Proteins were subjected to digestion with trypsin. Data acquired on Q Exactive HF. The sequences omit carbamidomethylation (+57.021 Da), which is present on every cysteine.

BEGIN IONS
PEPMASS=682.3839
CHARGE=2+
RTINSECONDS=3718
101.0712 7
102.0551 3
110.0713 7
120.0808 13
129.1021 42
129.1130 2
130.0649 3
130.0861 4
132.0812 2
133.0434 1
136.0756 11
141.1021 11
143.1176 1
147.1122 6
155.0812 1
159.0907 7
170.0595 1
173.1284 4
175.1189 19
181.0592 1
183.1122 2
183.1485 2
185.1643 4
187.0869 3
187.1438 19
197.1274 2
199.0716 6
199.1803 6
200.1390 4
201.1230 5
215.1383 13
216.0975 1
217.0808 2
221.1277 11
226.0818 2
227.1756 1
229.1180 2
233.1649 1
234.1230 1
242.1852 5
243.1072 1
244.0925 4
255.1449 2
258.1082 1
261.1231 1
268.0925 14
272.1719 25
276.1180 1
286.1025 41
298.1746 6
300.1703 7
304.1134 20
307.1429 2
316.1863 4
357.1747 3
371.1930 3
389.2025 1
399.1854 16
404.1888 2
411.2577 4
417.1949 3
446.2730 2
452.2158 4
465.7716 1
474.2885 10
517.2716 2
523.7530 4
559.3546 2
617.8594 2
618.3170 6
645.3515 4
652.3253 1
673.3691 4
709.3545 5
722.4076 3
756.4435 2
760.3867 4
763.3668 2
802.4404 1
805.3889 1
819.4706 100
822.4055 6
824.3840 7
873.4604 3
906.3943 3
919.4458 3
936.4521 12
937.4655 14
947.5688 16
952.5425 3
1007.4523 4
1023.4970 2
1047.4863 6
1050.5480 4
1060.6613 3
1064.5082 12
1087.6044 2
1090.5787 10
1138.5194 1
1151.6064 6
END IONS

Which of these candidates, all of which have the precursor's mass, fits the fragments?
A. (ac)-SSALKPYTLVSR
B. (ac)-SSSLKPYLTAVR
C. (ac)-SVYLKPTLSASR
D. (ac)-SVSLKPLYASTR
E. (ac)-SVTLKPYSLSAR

(ac)-SSSLKPYLTAVR, option B. Looking at matched b and y ions, we get 3 for A, 13 for B, 3 for C, 4 for D and 4 for E.

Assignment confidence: 99%
Matched peaks: 819.4706 y7 | 286.1025 b3-H2O | 304.1134 b3 | 175.1189 y1 | 947.5688 y8 | 399.1854 b4-H2O | 136.0756 Imm-Y | 1090.5787 b10 | 474.2885 y8++ | 199.0716 b2-H2O | 242.1852 internal LK | 201.1230 internal SL | 673.3691 parent-H2O++ | 173.1284 internal SL-CO | 722.4076 y6 | 102.0551 a1 | 1060.6613 y9 | 417.1949 b4 | 446.2730 y4 | 617.8594 y11++ | 183.1122 internal SL-H2O | 559.3546 y5 | 217.0808 b2 | 129.1130 Imm-R | 802.4404 y7-NH3 | 465.7716 y8-NH3++ | 389.2025 a4 | 276.1180 a3 | 261.1231 internal PY
Further peaks fit a co-eluting peptide: TLTIIDSGIGM(ox)TK [z=2] - 147.1122 y1 | 215.1383 b2 | 316.1863 b3 | 452.2158 y4 | 709.3545 y7 | 824.3840 y8 | 937.4655 y9 | 1050.5480 y10